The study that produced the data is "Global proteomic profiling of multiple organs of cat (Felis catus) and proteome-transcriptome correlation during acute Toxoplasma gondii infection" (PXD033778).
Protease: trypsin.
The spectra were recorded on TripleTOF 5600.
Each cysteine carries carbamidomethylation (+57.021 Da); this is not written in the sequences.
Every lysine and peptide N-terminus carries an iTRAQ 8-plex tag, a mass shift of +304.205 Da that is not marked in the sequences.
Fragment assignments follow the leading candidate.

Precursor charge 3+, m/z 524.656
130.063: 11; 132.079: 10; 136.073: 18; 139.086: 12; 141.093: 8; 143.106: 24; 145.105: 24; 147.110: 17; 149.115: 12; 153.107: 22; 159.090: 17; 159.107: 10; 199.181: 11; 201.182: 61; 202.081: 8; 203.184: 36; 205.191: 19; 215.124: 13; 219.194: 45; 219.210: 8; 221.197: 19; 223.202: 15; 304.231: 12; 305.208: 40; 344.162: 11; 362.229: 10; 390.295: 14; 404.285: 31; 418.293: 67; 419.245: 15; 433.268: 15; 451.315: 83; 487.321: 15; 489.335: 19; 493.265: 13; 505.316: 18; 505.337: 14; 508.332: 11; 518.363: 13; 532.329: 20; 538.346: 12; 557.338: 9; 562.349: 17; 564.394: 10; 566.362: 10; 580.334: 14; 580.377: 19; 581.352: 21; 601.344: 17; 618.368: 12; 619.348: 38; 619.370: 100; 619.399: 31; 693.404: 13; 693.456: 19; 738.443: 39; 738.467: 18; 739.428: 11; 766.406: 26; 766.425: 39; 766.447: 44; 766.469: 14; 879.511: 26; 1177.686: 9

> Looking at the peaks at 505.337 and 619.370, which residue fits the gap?
Peak-to-peak difference 114.033; matches asparagine (N), residue mass 114.043.

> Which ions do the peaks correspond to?
451.315 [y1]; 693.456 [y3]; 418.293 [b1]; 505.337 [b2]; 619.370 [b3]; 766.447 [b4]; 879.511 [b5]; 562.349 [y2-H2O]; 487.321 [b2-H2O]; 390.295 [a1]; 738.443 [a4]

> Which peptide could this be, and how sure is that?
ISNFLLEK, probability 95%

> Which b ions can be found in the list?
b1, b2, b3, b4 and b5.

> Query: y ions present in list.
y1 and y3.

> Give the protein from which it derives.
Myosin IE (MYO1E, A0ABI7Y7P5), residues 189 to 196; number of other genes with the same peptide: 1.